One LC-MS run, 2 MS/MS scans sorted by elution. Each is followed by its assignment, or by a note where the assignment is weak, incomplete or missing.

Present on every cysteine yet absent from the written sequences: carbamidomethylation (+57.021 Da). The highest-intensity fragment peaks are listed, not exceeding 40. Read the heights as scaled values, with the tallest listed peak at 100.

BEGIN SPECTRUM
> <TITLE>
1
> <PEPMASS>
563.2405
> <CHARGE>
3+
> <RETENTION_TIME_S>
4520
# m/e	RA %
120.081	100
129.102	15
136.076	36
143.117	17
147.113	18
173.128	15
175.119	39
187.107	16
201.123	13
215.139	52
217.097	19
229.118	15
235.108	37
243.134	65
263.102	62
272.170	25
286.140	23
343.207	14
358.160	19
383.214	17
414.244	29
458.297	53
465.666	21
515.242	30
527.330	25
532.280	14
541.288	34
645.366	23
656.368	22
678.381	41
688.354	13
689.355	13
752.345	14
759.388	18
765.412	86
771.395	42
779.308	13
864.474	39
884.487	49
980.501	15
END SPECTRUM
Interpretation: no peptide assigned

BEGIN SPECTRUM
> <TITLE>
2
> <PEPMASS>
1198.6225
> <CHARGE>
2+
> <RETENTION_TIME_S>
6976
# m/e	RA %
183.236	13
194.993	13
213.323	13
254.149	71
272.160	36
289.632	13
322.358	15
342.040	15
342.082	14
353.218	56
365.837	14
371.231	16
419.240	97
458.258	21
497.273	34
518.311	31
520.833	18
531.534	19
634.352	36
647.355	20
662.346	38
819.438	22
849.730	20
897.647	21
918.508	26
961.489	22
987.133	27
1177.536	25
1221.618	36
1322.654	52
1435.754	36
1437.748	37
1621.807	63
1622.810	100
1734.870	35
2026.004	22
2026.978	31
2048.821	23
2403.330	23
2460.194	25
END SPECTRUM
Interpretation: no confident match

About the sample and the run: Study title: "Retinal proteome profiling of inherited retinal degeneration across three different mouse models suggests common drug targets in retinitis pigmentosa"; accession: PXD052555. The sample was obtained from Mus musculus. Retinal proteomes of inherited retinal degeneration mouse models were compared with age- and sex-matched wild-type mice to find shared disease pathways and possible drug targets in retinitis pigmentosa. This set holds the rd10 cohort reared in darkness to postnatal day 28, then moved to cyclic light and sampled at postnatal day 38, with 6 rd10 and 6 wild-type retinas analysed by data-dependent acquisition. Sample details: material: retina; genotype: wild type; health: healthy; time: postnatal day 38; setting: dark rearing to postnatal day 28, then cyclic light rearing for 9 days; sex: female. Proteins were proteolysed with trypsin. These are HCD spectra acquired on Q Exactive.